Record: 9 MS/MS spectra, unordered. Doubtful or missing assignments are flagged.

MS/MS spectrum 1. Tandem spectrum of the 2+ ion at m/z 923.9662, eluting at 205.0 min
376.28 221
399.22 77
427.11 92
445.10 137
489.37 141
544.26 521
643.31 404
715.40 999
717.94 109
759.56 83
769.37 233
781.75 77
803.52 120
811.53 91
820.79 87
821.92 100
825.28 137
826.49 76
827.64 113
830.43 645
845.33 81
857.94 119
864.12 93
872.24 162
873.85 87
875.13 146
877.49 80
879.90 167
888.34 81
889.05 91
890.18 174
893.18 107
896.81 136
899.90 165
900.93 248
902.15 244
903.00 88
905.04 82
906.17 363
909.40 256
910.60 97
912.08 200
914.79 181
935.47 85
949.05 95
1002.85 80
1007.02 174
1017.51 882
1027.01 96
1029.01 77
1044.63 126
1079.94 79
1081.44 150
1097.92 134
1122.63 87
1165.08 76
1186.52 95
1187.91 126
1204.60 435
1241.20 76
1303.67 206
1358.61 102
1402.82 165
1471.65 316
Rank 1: (+42.01)-SDSLVVC(+57.02)DVDPELK(+229.16), 99%
Mods: acetylation on the N-terminus, carbamidomethylation on C7 and a TMT 6/10/11-plex tag on K14 | Calculated mass: 1845.9233 Da | Source protein: Glia maturation factor gamma (Gmfg, Q80T18) | Order not shown by the fragments: S1-L4, D8-V9, P11-E12
Fragment assignments: [(376.28, "y_1"), (427.11, "b_4-H2O"), (445.10, "b_4"), (489.37, "y_2"), (544.26, "b_5"), (643.31, "b_6"), (715.40, "y_4"), (830.43, "y_5"), (1017.51, "b_9"), (1044.63, "y_7"), (1204.60, "y_8"), (1303.67, "y_9"), (1358.61, "b_12"), (1402.82, "y_10"), (1471.65, "b_13")]

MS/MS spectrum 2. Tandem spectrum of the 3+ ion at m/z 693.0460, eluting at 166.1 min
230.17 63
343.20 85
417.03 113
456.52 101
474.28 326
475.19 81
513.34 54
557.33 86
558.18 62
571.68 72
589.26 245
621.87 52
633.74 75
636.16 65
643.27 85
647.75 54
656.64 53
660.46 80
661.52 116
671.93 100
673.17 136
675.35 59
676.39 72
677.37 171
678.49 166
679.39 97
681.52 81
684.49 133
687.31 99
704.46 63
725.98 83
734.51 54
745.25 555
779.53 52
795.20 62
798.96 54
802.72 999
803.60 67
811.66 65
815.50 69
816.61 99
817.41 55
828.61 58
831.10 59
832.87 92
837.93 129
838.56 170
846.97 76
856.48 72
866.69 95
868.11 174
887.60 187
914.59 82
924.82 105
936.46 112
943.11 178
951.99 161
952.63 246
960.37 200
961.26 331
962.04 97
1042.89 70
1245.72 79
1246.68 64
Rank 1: (+229.16)-LIGYRPLVTMDDAVER, 99%
Mods: a TMT 6/10/11-plex tag on the N-terminus | Calculated mass: 2076.1241 Da | Source protein: Sterol-4-alpha-carboxylate 3-dehydrogenase, decarboxylating (Nsdhl, Q5PPL3) | Order not shown by the fragments: P6-V8
Fragment assignments: [(343.20, "b_1"), (417.03, "b_5²⁺"), (456.52, "b_2 or b_6-H2O²⁺"), (474.28, "y_4"), (475.19, "y_4 M+1"), (513.34, "b_3"), (571.68, "b_8²⁺"), (589.26, "y_5"), (621.87, "b_9²⁺"), (676.39, "b_4"), (704.46, "y_6"), (745.25, "b_11²⁺"), (802.72, "b_12²⁺"), (811.66, "y_14²⁺"), (815.50, "b_5-NH3"), (837.93, "b_13²⁺"), (868.11, "y_15²⁺"), (887.60, "b_14²⁺"), (936.46, "y_8"), (943.11, "b_15-H2O²⁺"), (951.99, "b_15²⁺"), (1245.72, "y_11"), (1246.68, "y_11 M+1")]

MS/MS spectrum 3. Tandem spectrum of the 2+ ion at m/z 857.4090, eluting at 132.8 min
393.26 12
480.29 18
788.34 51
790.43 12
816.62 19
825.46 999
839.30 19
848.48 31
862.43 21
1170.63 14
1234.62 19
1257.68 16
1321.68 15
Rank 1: (+229.16)-YSPLGDM(+15.99)LC(+57.02)EAGR, 90%
Mods: a TMT 6/10/11-plex tag on the N-terminus, oxidation on M7 and carbamidomethylation on C9 | Calculated mass: 1712.8065 Da | Source protein: Peroxisomal bifunctional enzyme (Ehhadh, P07896) | Order not shown by the fragments: P3-D6, M7-R13
Fragment assignments: [(393.26, "b_1"), (480.29, "b_2"), (848.48, "precursor-H2O²⁺"), (862.43, "b_6"), (1234.62, "y_11")]

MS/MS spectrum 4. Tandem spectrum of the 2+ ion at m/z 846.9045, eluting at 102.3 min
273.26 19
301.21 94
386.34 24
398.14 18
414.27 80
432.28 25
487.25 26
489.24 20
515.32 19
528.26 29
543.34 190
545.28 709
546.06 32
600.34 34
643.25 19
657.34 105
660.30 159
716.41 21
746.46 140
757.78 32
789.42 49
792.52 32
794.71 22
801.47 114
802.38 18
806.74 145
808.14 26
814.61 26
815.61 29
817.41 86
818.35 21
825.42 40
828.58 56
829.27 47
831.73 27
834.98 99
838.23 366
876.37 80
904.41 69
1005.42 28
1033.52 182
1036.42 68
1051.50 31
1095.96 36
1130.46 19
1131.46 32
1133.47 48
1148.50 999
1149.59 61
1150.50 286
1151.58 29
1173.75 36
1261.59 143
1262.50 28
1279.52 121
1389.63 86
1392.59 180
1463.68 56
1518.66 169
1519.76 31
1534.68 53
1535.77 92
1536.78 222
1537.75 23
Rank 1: (+229.16)-ALENC(+57.02)SEDLQER, 99%
Mods: a TMT 6/10/11-plex tag on the N-terminus and carbamidomethylation on C5 | Calculated mass: 1691.7988 Da | Source protein: Carbonyl reductase [NADPH] 3 (Cbr3, B2GV72) | Order not shown by the fragments: none
Fragment assignments: [(273.26, "a_1"), (301.21, "b_1"), (414.27, "b_2"), (432.28, "y_3"), (515.32, "a_3"), (528.26, "y_4-NH3"), (543.34, "b_3"), (545.28, "y_4"), (643.25, "y_5-NH3"), (657.34, "b_4"), (660.30, "y_5"), (817.41, "b_5"), (818.35, "b_5 M+1"), (838.23, "precursor-H2O²⁺"), (876.37, "y_7"), (904.41, "b_6"), (1005.42, "a_7"), (1033.52, "b_7"), (1036.42, "y_8"), (1130.46, "b_8-H2O"), (1131.46, "b_8-NH3"), (1133.47, "y_9-NH3"), (1148.50, "b_8"), (1149.59, "b_8 M+1"), (1150.50, "y_9"), (1151.58, "y_9 M+1"), (1261.59, "b_9"), (1279.52, "y_10"), (1389.63, "b_10"), (1392.59, "y_11"), (1518.66, "b_11"), (1519.76, "b_11 M+1")]

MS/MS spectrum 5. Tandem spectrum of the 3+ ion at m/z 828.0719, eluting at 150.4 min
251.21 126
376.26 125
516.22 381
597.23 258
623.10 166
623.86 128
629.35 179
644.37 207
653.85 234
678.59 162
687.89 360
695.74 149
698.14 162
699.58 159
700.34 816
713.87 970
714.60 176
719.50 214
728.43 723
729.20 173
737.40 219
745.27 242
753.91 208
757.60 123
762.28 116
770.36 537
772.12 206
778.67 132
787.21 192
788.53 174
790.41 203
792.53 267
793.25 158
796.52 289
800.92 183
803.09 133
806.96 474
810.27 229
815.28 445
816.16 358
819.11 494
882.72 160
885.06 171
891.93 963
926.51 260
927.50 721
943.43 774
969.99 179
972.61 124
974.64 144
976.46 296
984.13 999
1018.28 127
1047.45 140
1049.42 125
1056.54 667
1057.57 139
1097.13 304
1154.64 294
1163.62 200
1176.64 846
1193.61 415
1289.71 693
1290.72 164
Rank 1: (+229.16)-SIC(+57.02)EAGEAELHIQDALPEDR, 99%
Mods: a TMT 6/10/11-plex tag on the N-terminus and carbamidomethylation on C3 | Calculated mass: 2481.2009 Da | Source protein: Myosin light chain kinase, smooth muscle (Mylk, D3ZFU9) | Order not shown by the fragments: S1-E4, G6-E7, P17-E18
Fragment assignments: [(516.22, "y_4"), (597.23, "y_10²⁺"), (629.35, "y_5"), (653.85, "y_11²⁺"), (700.34, "y_6"), (713.87, "b_11²⁺"), (719.50, "b_4"), (753.91, "y_13²⁺"), (770.36, "b_12²⁺"), (790.41, "b_5"), (815.28, "y_7"), (882.72, "y_16²⁺"), (891.93, "b_14²⁺"), (927.50, "b_15²⁺"), (943.43, "y_8"), (976.46, "b_7"), (984.13, "b_16²⁺"), (1047.45, "b_8"), (1056.54, "y_9"), (1057.57, "y_9 M+1"), (1097.13, "b_18²⁺"), (1154.64, "b_19²⁺"), (1176.64, "b_9"), (1193.61, "y_10"), (1289.71, "b_10"), (1290.72, "b_10 M+1")]

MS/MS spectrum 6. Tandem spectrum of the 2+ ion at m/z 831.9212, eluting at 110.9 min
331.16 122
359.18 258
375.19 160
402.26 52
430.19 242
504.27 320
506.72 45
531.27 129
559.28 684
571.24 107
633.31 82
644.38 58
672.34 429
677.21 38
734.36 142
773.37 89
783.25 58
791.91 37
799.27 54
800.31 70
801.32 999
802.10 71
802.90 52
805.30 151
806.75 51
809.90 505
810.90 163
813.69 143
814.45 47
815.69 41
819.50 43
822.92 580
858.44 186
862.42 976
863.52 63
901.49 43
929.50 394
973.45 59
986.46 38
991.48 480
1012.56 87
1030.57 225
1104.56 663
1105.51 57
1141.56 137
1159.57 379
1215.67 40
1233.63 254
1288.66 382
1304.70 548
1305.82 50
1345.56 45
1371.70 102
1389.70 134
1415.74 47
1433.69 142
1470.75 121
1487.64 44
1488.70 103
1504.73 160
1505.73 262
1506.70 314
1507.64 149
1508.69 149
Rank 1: (+229.16)-EAELEGATEETVR, 99%
Mods: a TMT 6/10/11-plex tag on the N-terminus | Calculated mass: 1661.8311 Da | Source protein: Methylthioribose-1-phosphate isomerase (Mri1, Q5HZE4) | Order not shown by the fragments: none
Fragment assignments: [(331.16, "a_1"), (359.18, "b_1"), (375.19, "y_3"), (402.26, "a_2"), (430.19, "b_2"), (504.27, "y_4"), (531.27, "a_3"), (559.28, "b_3"), (633.31, "y_5"), (644.38, "a_4"), (672.34, "b_4"), (734.36, "y_6"), (773.37, "a_5"), (801.32, "b_5"), (805.30, "y_7"), (822.92, "precursor-H2O²⁺"), (858.44, "b_6"), (862.42, "y_8"), (863.52, "y_8 M+1"), (901.49, "a_7"), (929.50, "b_7"), (973.45, "y_9-H2O"), (991.48, "y_9"), (1012.56, "b_8-H2O"), (1030.57, "b_8"), (1104.56, "y_10"), (1105.51, "y_10 M+1"), (1141.56, "b_9-H2O"), (1159.57, "b_9"), (1215.67, "y_11-H2O"), (1233.63, "y_11"), (1288.66, "b_10"), (1304.70, "y_12"), (1305.82, "y_12 M+1"), (1371.70, "b_11-H2O"), (1389.70, "b_11"), (1470.75, "b_12-H2O"), (1488.70, "b_12")]

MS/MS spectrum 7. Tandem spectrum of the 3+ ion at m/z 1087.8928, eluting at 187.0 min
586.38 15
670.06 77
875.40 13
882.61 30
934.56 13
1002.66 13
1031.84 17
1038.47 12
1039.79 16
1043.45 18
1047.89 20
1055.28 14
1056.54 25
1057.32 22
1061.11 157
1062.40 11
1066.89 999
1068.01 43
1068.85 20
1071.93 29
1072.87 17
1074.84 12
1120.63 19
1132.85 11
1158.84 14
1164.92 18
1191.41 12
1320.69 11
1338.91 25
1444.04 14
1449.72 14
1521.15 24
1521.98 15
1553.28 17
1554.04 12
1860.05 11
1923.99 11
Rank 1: (+229.16)-LNFNSEGEAEELM(+15.99)VDNWRPAQPLK(+229.16), 90%
Mods: a TMT 6/10/11-plex tag on the N-terminus, oxidation on M13 and a TMT 6/10/11-plex tag on K24 | Calculated mass: 3260.6542 Da | Source protein: Carbonic anhydrase 2 (Ca2, P27139) | Order not shown by the fragments: L1-E6, G7-E8, A9-E11, L12-D15, N16-R18, P19-K24
Fragment assignments: [(670.06, "y_9²⁺"), (882.61, "y_6"), (934.56, "b_6"), (1071.93, "y_16²⁺"), (1120.63, "b_8"), (1449.72, "b_11"), (1923.99, "b_15")]

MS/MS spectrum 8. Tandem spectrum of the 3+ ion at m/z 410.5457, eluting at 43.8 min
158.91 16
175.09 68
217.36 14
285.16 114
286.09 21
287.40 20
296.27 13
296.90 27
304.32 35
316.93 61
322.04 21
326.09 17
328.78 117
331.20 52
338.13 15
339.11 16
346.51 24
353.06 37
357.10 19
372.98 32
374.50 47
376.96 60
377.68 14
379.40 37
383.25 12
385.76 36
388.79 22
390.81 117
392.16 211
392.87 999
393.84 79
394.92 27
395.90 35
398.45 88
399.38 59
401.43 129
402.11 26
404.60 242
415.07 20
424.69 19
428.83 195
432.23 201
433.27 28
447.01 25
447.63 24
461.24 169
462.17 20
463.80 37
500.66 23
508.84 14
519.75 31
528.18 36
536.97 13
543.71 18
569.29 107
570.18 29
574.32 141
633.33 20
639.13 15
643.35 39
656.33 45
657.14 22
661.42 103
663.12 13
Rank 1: (+229.16)-SDHAAAC(+57.02)LR, 65%; else (+229.16)-SGSQAHEQR as its M+1 isotope, 10%
The fragments do not clearly separate these candidates.
Fragment assignments for the leading candidate: [(175.09, "y_1"), (285.16, "b_3²⁺"), (331.20, "y_6²⁺"), (392.16, "b_6²⁺"), (404.60, "precursor-H2O³⁺"), (432.23, "b_2"), (433.27, "b_2 M+1"), (569.29, "b_3"), (570.18, "b_3 M+1"), (661.42, "y_6")]

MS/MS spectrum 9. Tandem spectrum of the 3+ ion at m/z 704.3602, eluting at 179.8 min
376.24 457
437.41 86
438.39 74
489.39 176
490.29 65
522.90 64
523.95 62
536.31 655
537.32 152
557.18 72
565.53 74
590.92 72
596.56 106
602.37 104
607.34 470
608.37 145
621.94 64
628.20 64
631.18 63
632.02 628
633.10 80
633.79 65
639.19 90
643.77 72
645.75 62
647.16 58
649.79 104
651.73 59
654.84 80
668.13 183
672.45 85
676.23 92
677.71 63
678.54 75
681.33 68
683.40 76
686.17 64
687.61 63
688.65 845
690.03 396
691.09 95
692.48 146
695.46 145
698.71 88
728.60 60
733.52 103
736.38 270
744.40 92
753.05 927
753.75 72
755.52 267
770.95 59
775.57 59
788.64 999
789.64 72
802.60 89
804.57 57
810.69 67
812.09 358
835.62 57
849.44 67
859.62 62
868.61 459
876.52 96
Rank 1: (+229.16)-SNLC(+57.02)ATWEALEAC(+57.02)K(+229.16), 99%
Mods: a TMT 6/10/11-plex tag on the N-terminus, carbamidomethylation on C4, carbamidomethylation on C13 and a TMT 6/10/11-plex tag on K14 | Calculated mass: 2110.0593 Da | Source protein: Aldo-keto reductase family 1 member D1 (Akr1d1, P31210) | Order not shown by the fragments: S1-T6, W7-E8
Fragment assignments: [(376.24, "y_1"), (536.31, "y_2"), (537.32, "y_2 M+1"), (596.56, "b_8²⁺"), (607.34, "y_3"), (608.37, "y_3 M+1"), (632.02, "b_9²⁺"), (688.65, "b_10²⁺"), (695.46, "y_10-H2O²⁺"), (736.38, "y_4"), (753.05, "b_11²⁺"), (788.64, "b_12²⁺"), (849.44, "y_5"), (868.61, "b_13²⁺"), (876.52, "b_6")]

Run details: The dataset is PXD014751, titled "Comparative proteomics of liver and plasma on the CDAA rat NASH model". In terms of species, the sample is from Rattus norvegicus. The proteins were cleaved with trypsin. Instrument and fragmentation method: Orbitrap Fusion Lumos, CID. Fragment tolerance: 0.5 m/z.